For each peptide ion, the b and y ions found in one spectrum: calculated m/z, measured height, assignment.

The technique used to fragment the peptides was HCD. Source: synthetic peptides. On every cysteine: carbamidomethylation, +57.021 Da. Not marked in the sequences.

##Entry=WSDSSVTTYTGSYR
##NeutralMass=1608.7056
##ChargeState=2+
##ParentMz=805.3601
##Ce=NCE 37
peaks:
m/z=175.119; ab=21; ann=y1,
m/z=274.119; ab=10; ann=b2,
m/z=338.182; ab=6; ann=y2,
m/z=389.146; ab=8; ann=b3,
m/z=425.214; ab=2; ann=y3,
m/z=482.236; ab=17; ann=y4,
m/z=583.283; ab=21; ann=y5,
m/z=746.347; ab=28; ann=y6,
m/z=847.394; ab=38; ann=y7,
m/z=948.442; ab=100; ann=y8,
m/z=1047.510; ab=33; ann=y9,
m/z=1134.543; ab=26; ann=y10,
m/z=1221.575; ab=25; ann=y11,
m/z=1336.602; ab=25; ann=y12,
m/z=1423.634; ab=28; ann=y13
END

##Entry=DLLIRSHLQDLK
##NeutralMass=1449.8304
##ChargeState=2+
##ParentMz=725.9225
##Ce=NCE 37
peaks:
m/z=147.113; ab=58; ann=y1,
m/z=229.118; ab=66; ann=b2,
m/z=260.197; ab=74; ann=y2,
m/z=342.202; ab=29; ann=b3,
m/z=375.224; ab=25; ann=y3,
m/z=418.243; ab=33; ann=b7++,
m/z=455.286; ab=3; ann=b4,
m/z=474.785; ab=16; ann=b8++,
m/z=503.282; ab=12; ann=y4,
m/z=538.814; ab=38; ann=b9++,
m/z=555.325; ab=2; ann=y9++,
m/z=596.328; ab=100; ann=b10++,
m/z=611.388; ab=22; ann=b5,
m/z=611.867; ab=5; ann=y10++,
m/z=616.366; ab=10; ann=y5,
m/z=652.870; ab=3; ann=b11++,
m/z=668.409; ab=10; ann=y11++,
m/z=698.420; ab=15; ann=b6,
m/z=753.425; ab=4; ann=y6,
m/z=835.478; ab=77; ann=b7,
m/z=840.457; ab=6; ann=y7,
m/z=948.562; ab=30; ann=b8,
m/z=996.559; ab=8; ann=y8,
m/z=1076.621; ab=27; ann=b9,
m/z=1109.643; ab=10; ann=y9,
m/z=1191.648; ab=71; ann=b10,
m/z=1222.727; ab=6; ann=y10,
m/z=1304.732; ab=3; ann=b11
END

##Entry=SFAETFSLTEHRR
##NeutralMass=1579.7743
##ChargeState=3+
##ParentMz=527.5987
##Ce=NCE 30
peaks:
m/z=175.119; ab=3; ann=y1,
m/z=234.643; ab=1; ann=y3++,
m/z=235.108; ab=15; ann=b2,
m/z=306.145; ab=3; ann=b3,
m/z=331.220; ab=1; ann=y2,
m/z=349.688; ab=1; ann=y5++,
m/z=406.230; ab=1; ann=y6++,
m/z=435.187; ab=1; ann=b4,
m/z=449.746; ab=2; ann=y7++,
m/z=468.279; ab=2; ann=y3,
m/z=523.281; ab=6; ann=y8++,
m/z=536.235; ab=1; ann=b5,
m/z=573.804; ab=18; ann=y9++,
m/z=638.326; ab=25; ann=y10++,
m/z=673.844; ab=100; ann=y11++,
m/z=747.378; ab=3; ann=y12++,
m/z=898.485; ab=1; ann=y7
END

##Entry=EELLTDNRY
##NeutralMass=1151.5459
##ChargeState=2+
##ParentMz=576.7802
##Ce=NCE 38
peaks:
m/z=182.081; ab=3; ann=y1,
m/z=259.092; ab=46; ann=b2,
m/z=334.654; ab=1; ann=y5++,
m/z=338.182; ab=3; ann=y2,
m/z=372.177; ab=7; ann=b3,
m/z=452.225; ab=100; ann=y3,
m/z=567.252; ab=26; ann=y4,
m/z=668.300; ab=58; ann=y5,
m/z=781.384; ab=22; ann=y6,
m/z=894.468; ab=11; ann=y7,
m/z=1023.511; ab=1; ann=y8
END

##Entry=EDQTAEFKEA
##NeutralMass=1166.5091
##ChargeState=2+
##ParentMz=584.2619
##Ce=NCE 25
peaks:
m/z=219.098; ab=20; ann=y2,
m/z=245.077; ab=21; ann=b2,
m/z=312.155; ab=1; ann=y5++,
m/z=347.193; ab=81; ann=y3,
m/z=347.674; ab=1; ann=y6++,
m/z=373.135; ab=33; ann=b3,
m/z=398.198; ab=2; ann=y7++,
m/z=462.227; ab=25; ann=y8++,
m/z=474.183; ab=21; ann=b4,
m/z=494.261; ab=100; ann=y4,
m/z=519.741; ab=2; ann=y9++,
m/z=539.738; ab=23; ann=b9++,
m/z=545.220; ab=15; ann=b5,
m/z=623.304; ab=96; ann=y5,
m/z=674.263; ab=14; ann=b6,
m/z=694.341; ab=96; ann=y6,
m/z=795.388; ab=73; ann=y7,
m/z=821.331; ab=10; ann=b7,
m/z=923.447; ab=14; ann=y8,
m/z=949.426; ab=5; ann=b8,
m/z=1038.474; ab=4; ann=y9,
m/z=1078.469; ab=5; ann=b9
END

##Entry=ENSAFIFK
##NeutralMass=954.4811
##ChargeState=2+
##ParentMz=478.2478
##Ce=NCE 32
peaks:
m/z=147.113; ab=61; ann=y1,
m/z=244.093; ab=6; ann=b2,
m/z=294.181; ab=100; ann=y2,
m/z=407.265; ab=32; ann=y3,
m/z=554.334; ab=62; ann=y4,
m/z=625.371; ab=19; ann=y5,
m/z=712.403; ab=39; ann=y6,
m/z=826.446; ab=7; ann=y7
END

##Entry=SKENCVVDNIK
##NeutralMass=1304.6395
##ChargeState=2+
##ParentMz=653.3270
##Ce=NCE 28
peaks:
m/z=147.113; ab=28; ann=y1,
m/z=216.134; ab=55; ann=b2,
m/z=260.197; ab=11; ann=y2,
m/z=345.177; ab=25; ann=b3,
m/z=359.663; ab=1; ann=b6++,
m/z=374.240; ab=36; ann=y3,
m/z=409.197; ab=1; ann=b7++,
m/z=459.220; ab=8; ann=b4,
m/z=466.711; ab=1; ann=b8++,
m/z=489.267; ab=32; ann=y4,
m/z=523.732; ab=6; ann=b9++,
m/z=580.274; ab=4; ann=b10++,
m/z=588.335; ab=28; ann=y5,
m/z=609.811; ab=26; ann=y10++,
m/z=619.250; ab=7; ann=b5,
m/z=687.404; ab=23; ann=y6,
m/z=718.319; ab=12; ann=b6,
m/z=817.387; ab=17; ann=b7,
m/z=847.434; ab=22; ann=y7,
m/z=932.414; ab=27; ann=b8,
m/z=961.477; ab=52; ann=y8,
m/z=1046.457; ab=23; ann=b9,
m/z=1090.520; ab=100; ann=y9,
m/z=1159.541; ab=19; ann=b10
END

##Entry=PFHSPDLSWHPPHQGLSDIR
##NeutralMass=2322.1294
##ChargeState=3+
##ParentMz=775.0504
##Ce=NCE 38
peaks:
m/z=175.119; ab=17; ann=y1,
m/z=245.128; ab=1; ann=b2,
m/z=288.203; ab=100; ann=y2,
m/z=382.187; ab=11; ann=b3,
m/z=463.246; ab=7; ann=y8++,
m/z=469.219; ab=6; ann=b4,
m/z=511.773; ab=5; ann=y9++,
m/z=560.299; ab=21; ann=y10++,
m/z=628.828; ab=1; ann=y11++,
m/z=660.367; ab=10; ann=y6,
m/z=788.426; ab=10; ann=y7,
m/z=832.392; ab=29; ann=b14++,
m/z=881.415; ab=1; ann=b8,
m/z=917.445; ab=1; ann=b16++,
m/z=925.485; ab=8; ann=y8,
m/z=927.966; ab=5; ann=y16++,
m/z=971.482; ab=4; ann=y17++,
m/z=1022.538; ab=20; ann=y9,
m/z=1067.495; ab=3; ann=b9,
m/z=1119.591; ab=55; ann=y10,
m/z=1204.553; ab=1; ann=b10,
m/z=1256.649; ab=7; ann=y11
END

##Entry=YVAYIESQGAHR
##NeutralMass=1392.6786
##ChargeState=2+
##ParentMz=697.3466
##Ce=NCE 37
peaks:
m/z=175.119; ab=33; ann=y1,
m/z=263.139; ab=93; ann=b2,
m/z=312.178; ab=10; ann=y2,
m/z=328.167; ab=2; ann=y6++,
m/z=334.176; ab=61; ann=b3,
m/z=383.215; ab=4; ann=y3,
m/z=392.688; ab=1; ann=y7++,
m/z=440.236; ab=20; ann=y4,
m/z=449.230; ab=4; ann=y8++,
m/z=497.239; ab=3; ann=b4,
m/z=530.762; ab=3; ann=y9++,
m/z=566.281; ab=3; ann=y10++,
m/z=568.295; ab=11; ann=y5,
m/z=655.327; ab=64; ann=y6,
m/z=784.370; ab=100; ann=y7,
m/z=897.454; ab=81; ann=y8,
m/z=1060.517; ab=54; ann=y9,
m/z=1131.554; ab=97; ann=y10,
m/z=1230.623; ab=3; ann=y11
END

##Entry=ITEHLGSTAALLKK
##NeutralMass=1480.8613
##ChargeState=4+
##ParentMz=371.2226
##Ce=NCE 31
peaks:
m/z=147.113; ab=43; ann=y1,
m/z=194.650; ab=3; ann=y3++,
m/z=215.139; ab=10; ann=b2,
m/z=241.124; ab=1; ann=b4++,
m/z=251.192; ab=17; ann=y4++,
m/z=275.208; ab=77; ann=y2,
m/z=286.710; ab=27; ann=y5++,
m/z=322.229; ab=12; ann=y6++,
m/z=326.177; ab=2; ann=b6++,
m/z=372.753; ab=8; ann=y7++,
m/z=380.236; ab=7; ann=y11+++,
m/z=388.292; ab=85; ann=y3,
m/z=416.269; ab=3; ann=y8++,
m/z=420.217; ab=1; ann=b8++,
m/z=444.779; ab=9; ann=y9++,
m/z=456.933; ab=7; ann=y13+++,
m/z=481.241; ab=27; ann=b4,
m/z=501.376; ab=78; ann=y4,
m/z=569.851; ab=16; ann=y11++,
m/z=572.413; ab=100; ann=y5,
m/z=594.325; ab=3; ann=b5,
m/z=634.372; ab=1; ann=y12++,
m/z=643.450; ab=44; ann=y6,
m/z=651.346; ab=4; ann=b6,
m/z=738.378; ab=3; ann=b7,
m/z=744.498; ab=8; ann=y7,
m/z=831.530; ab=3; ann=y8,
m/z=839.426; ab=3; ann=b8,
m/z=888.551; ab=11; ann=y9,
m/z=910.463; ab=3; ann=b9,
m/z=981.500; ab=4; ann=b10,
m/z=1001.635; ab=3; ann=y10,
m/z=1094.584; ab=1; ann=b11
END

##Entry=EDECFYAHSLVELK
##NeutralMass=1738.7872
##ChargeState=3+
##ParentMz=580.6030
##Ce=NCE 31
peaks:
m/z=147.113; ab=45; ann=y1,
m/z=245.077; ab=17; ann=b2,
m/z=260.197; ab=67; ann=y2,
m/z=374.119; ab=2; ann=b3,
m/z=389.239; ab=12; ann=y3,
m/z=413.245; ab=61; ann=y7++,
m/z=448.764; ab=49; ann=y8++,
m/z=488.308; ab=16; ann=y4,
m/z=530.295; ab=100; ann=y9++,
m/z=601.392; ab=11; ann=y5,
m/z=603.830; ab=99; ann=y10++,
m/z=683.845; ab=56; ann=y11++,
m/z=688.424; ab=46; ann=y6,
m/z=748.366; ab=20; ann=y12++,
m/z=805.880; ab=12; ann=y13++,
m/z=825.483; ab=38; ann=y7,
m/z=896.520; ab=33; ann=y8,
m/z=1059.583; ab=18; ann=y9,
m/z=1206.652; ab=3; ann=y10
END

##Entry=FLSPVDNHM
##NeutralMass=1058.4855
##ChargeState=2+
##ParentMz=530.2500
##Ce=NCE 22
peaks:
m/z=150.058; ab=22; ann=y1,
m/z=261.160; ab=53; ann=b2,
m/z=287.117; ab=1; ann=y2,
m/z=308.131; ab=1; ann=y5++,
m/z=348.192; ab=30; ann=b3,
m/z=356.658; ab=15; ann=y6++,
m/z=400.174; ab=46; ann=y7++,
m/z=401.160; ab=3; ann=y3,
m/z=455.725; ab=2; ann=b8++,
m/z=456.716; ab=2; ann=y8++,
m/z=516.187; ab=3; ann=y4,
m/z=615.255; ab=4; ann=y5,
m/z=712.308; ab=56; ann=y6,
m/z=799.340; ab=100; ann=y7,
m/z=912.424; ab=3; ann=y8
END

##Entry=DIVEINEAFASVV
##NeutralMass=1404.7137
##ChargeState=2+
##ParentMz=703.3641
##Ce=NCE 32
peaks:
m/z=118.086; ab=19; ann=y1,
m/z=217.155; ab=34; ann=y2,
m/z=229.118; ab=100; ann=b2,
m/z=328.187; ab=32; ann=b3,
m/z=457.229; ab=42; ann=b4,
m/z=570.313; ab=15; ann=b5,
m/z=813.399; ab=19; ann=b7,
m/z=884.436; ab=25; ann=b8,
m/z=1031.504; ab=11; ann=b9
END

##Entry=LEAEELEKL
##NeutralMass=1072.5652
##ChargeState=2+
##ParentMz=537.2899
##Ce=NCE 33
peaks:
m/z=132.102; ab=10; ann=y1,
m/z=243.134; ab=79; ann=b2,
m/z=260.197; ab=45; ann=y2,
m/z=314.171; ab=11; ann=b3,
m/z=389.239; ab=18; ann=y3,
m/z=443.214; ab=18; ann=b4,
m/z=502.324; ab=13; ann=y4,
m/z=572.256; ab=22; ann=b5,
m/z=631.366; ab=16; ann=y5,
m/z=760.409; ab=14; ann=y6,
m/z=831.446; ab=100; ann=y7,
m/z=942.478; ab=11; ann=b8,
m/z=960.488; ab=36; ann=y8
END